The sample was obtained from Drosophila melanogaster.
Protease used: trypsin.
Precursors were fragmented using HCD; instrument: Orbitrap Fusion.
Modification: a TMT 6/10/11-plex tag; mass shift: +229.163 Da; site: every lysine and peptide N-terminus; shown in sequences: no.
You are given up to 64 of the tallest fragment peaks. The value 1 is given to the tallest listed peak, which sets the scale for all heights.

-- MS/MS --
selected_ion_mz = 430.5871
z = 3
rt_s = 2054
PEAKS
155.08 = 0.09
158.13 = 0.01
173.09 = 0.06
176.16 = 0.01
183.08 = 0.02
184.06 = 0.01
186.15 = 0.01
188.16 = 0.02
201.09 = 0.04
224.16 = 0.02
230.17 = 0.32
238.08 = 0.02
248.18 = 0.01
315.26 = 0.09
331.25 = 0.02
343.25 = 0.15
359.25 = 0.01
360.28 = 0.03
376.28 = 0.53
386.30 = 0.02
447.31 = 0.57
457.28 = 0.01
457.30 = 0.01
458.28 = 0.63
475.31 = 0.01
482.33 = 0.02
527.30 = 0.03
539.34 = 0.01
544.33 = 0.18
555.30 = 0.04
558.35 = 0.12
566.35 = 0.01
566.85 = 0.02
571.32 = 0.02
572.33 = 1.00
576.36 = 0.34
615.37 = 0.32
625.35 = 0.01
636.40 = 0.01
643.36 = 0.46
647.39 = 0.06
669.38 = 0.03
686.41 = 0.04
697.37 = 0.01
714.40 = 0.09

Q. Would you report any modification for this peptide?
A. Negative.

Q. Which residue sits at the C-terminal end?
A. K = lysine.

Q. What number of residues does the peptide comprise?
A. 8 residues.

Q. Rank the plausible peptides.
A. {"IDNAAEAK": "confident"}

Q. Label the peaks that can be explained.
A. [(572.33, "b3"), (458.28, "b2"), (447.31, "y2"), (376.28, "y1"), (643.36, "b4"), (576.36, "y3"), (230.17, "intact tag"), (615.37, "a4"), (544.33, "a3"), (343.25, "b1"), (558.35, "y3-H2O"), (315.26, "a1"), (714.40, "b5"), (647.39, "y4"), (173.09, "internal-AE-CO"), (686.41, "a5"), (201.09, "internal-AE"), (555.30, "b3-NH3"), (183.08, "internal-AE-H2O"), (224.16, "y2²⁺"), (359.25, "y1-NH3"), (697.37, "b5-NH3"), (625.35, "b4-H2O")]

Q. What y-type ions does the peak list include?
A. y1, y2, y3 and y4.

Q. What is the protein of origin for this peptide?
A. Hulk, isoform F (hlk, E1JGY6), residues 647 to 654.

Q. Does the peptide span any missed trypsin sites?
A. No missed sites.